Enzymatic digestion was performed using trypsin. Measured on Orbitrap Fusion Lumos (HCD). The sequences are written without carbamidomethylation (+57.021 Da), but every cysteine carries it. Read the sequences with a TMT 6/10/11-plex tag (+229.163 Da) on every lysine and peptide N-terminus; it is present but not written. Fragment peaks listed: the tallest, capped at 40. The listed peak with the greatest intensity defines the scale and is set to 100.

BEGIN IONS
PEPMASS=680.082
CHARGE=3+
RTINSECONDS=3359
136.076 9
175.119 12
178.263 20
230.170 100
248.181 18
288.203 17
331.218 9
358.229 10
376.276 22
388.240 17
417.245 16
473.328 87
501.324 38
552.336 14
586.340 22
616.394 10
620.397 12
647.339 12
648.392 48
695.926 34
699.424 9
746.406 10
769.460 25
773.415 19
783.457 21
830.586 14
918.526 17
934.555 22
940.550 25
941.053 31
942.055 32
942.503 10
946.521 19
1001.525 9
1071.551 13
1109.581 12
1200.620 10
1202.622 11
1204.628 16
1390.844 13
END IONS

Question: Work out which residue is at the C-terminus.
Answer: Lysine (K)

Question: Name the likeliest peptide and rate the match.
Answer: TGIFPSNYVKPK
Estimated confidence: near certain, 99%
Alternatives: none

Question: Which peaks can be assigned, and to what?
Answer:
ion	m/z
Imm-Y	136.076
whole tag	230.170
b_1	331.218
y_1	376.276
b_2	388.240
y_2	473.328
b_3	501.324
a_4	620.397
b_4	648.392
y_8++	695.926
y_9++	769.460
b_10++	783.457
y_3	830.586
a_7	918.526
b_7	946.521
b_8	1109.581
y_8	1390.844